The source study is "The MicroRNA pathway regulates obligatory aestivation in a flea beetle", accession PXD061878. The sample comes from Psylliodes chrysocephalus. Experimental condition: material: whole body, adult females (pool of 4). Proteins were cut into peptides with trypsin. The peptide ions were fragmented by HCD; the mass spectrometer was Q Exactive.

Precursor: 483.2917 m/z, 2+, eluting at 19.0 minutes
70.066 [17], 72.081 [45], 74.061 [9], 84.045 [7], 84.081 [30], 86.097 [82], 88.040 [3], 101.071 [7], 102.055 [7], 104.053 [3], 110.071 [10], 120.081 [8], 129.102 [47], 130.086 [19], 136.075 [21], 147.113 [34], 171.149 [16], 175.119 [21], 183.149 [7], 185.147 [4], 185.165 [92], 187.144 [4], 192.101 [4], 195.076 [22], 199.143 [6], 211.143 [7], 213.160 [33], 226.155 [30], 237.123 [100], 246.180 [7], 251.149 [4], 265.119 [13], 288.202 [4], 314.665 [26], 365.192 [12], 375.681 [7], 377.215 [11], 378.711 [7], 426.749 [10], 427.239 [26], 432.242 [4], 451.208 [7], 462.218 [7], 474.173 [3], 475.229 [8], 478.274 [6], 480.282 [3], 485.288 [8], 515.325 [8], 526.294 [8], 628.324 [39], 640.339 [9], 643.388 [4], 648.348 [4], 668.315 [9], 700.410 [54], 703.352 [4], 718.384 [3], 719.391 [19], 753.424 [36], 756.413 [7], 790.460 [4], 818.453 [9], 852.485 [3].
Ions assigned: y1 +K 147.11; y4 +HIE 526.29; y5 +N 640.34; y6 +I 753.42; y6(2+) 377.22; y7 +V 852.49; y7(2+) 426.75; b2 +LV 213.16; y1-H2O 129.10; y1-NH3 130.09; a2 185.17; internal INH 365.19; internal INHI 478.27; imm. V 72.08; imm. E-H2O 84.05; imm. K-NH3 84.08; imm. L/I 86.10; imm. E 102.06; imm. H 110.07
Peptide: LVINHIEK (confident)
Molecular formula: C44H76N12O12; Explained intensity: 46%; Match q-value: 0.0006; Protein: T-complex protein 1 subunit theta (PSYICH_LOCUS4085, A0A9P0CHY5); Location: 55-62; Organism: Psylliodes chrysocephalus; Stretches of unproven order: H5-E7